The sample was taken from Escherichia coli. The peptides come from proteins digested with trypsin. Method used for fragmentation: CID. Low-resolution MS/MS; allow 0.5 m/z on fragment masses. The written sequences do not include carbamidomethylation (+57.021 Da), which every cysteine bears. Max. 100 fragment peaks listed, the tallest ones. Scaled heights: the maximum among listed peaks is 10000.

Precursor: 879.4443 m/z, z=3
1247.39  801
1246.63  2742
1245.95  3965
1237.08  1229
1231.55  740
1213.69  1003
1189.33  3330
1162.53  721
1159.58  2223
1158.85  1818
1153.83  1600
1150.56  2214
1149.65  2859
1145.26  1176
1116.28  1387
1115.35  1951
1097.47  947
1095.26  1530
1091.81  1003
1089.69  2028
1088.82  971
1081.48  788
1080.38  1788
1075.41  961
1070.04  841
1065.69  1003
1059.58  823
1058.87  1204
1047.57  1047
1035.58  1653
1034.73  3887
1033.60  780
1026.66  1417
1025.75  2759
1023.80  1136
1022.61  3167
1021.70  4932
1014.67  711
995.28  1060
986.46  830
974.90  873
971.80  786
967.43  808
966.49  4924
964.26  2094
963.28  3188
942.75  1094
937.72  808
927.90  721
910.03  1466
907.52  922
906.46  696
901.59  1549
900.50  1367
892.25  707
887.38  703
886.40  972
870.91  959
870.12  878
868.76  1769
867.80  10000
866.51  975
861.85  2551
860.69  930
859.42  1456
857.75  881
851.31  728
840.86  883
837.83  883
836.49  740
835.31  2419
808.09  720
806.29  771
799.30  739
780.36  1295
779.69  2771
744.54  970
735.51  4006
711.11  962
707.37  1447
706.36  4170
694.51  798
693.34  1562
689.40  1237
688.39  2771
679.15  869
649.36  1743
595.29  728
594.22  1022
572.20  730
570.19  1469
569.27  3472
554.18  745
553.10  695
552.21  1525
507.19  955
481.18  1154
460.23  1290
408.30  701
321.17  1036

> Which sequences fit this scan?
#1 QLGQAAPSFGGTTGTLQDAFDLEALK [0.99]

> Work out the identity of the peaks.
mz,ion
1021.70,y9
735.51,b16-H2O++ or b8-H2O
1245.95,b25++
1034.73,y20++
569.27,b6
1189.33,b24++
1022.61,y9 iso1
1149.65,y10
688.39,y6
835.31,y7
1150.56,y10 iso1
649.36,b7-NH3
1153.83,b23++
901.59,b19++
570.19,b6 iso1
900.50,b9
460.23,y4
689.40,y6 iso1
481.18,b5-NH3
942.75,y18++
744.54,b16++
711.11,y13++
974.90,b20++
1070.04,y21++
986.46,y19++ or a11
836.49,y7 iso1
799.30,b17-H2O++
1014.67,b11
906.46,y8

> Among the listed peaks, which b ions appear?
b6, b9, b11, b16, b19, b20, b23, b24 and b25.

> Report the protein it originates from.
Aspartate-semialdehyde dehydrogenase (asd, P0A9R0), residues 39 to 64.

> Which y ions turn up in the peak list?
y4, y6, y7, y8, y9, y10, y13, y18, y20 and y21.